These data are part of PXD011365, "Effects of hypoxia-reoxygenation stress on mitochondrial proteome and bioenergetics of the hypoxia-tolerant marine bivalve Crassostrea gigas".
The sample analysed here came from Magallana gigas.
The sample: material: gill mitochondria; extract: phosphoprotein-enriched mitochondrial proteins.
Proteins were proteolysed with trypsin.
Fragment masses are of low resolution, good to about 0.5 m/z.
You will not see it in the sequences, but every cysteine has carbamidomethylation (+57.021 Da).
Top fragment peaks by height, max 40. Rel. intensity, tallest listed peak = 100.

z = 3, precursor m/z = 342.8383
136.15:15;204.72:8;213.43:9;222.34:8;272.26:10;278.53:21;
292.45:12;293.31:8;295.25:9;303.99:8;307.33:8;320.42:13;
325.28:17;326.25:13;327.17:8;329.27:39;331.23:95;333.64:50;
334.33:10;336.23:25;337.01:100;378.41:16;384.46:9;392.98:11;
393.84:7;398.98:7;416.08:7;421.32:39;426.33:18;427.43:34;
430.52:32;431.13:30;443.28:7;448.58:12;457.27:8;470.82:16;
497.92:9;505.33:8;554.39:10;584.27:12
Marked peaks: y2 +PR (272.26) | y3 +G (329.27) | y4 +N (443.28) | y4 2+ (222.34) | y5 2+ +Y (303.99) | b3 +KYE (421.32) | b4 +Y (584.27) | b6 2+ +NG (378.41) | y4-NH3 (426.33) | p-H2O 3+ (337.01) | imm(Y) (136.15)
Interpretation: KYEYNGPR [0.99]
PTMs: none
Share of listed intensity explained: 35%
Cleavages seen: 4 of 7
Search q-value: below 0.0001